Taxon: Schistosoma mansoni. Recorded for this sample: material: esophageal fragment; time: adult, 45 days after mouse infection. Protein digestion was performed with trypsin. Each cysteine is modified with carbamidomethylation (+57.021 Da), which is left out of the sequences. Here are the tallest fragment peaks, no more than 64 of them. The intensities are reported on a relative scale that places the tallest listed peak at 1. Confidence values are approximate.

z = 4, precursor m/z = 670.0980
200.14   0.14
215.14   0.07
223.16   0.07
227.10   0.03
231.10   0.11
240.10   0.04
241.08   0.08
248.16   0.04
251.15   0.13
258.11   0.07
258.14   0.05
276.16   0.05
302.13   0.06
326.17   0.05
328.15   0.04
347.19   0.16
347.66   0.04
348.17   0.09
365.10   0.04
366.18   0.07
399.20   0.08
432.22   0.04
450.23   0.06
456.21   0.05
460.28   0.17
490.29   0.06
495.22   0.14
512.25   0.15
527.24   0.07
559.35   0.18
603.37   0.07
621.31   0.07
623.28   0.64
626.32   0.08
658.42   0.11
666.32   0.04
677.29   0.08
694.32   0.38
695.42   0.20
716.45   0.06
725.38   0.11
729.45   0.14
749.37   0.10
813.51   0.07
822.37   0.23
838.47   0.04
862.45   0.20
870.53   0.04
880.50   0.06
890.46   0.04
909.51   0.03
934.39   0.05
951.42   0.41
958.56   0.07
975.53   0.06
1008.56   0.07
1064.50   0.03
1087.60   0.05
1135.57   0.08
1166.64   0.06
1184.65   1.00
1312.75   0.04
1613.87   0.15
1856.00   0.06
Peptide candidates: {"HLDEQAQELTEAKPETQAVVIAEK": "99%"}
Mods: none
Explained intensity: 74%
Species: Schistosoma mansoni
Precursor neutral mass: 2676.363 Da
Interpreted peaks:
ion	m/z
y2	276.16
y3	347.19
y4	460.28
y5	559.35
y6	658.42
y7	729.45
y9	958.56
y10	1087.60
y11	1184.65
y12	1312.75
y15	1613.87
y17	1856.00
b2	251.15
b3	366.18
b4	495.22
b5	623.28
b6	694.32
b6^2	347.66
b7	822.37
b8	951.42
b9	1064.50
y2-18	258.14
y11-18	1166.64
b3-18	348.17
b6-17	677.29
b8-17	934.39
a2	223.16
a6	666.32
int. AK	200.14
int. LT	215.14
int. PE	227.10
int. TE	231.10
int. EQ-18	240.10
int. EQ	258.11
int. TEA	302.13
int. PET	328.15
int. PETQ	456.21
int. PETQA	527.24
int. PETQAV	626.32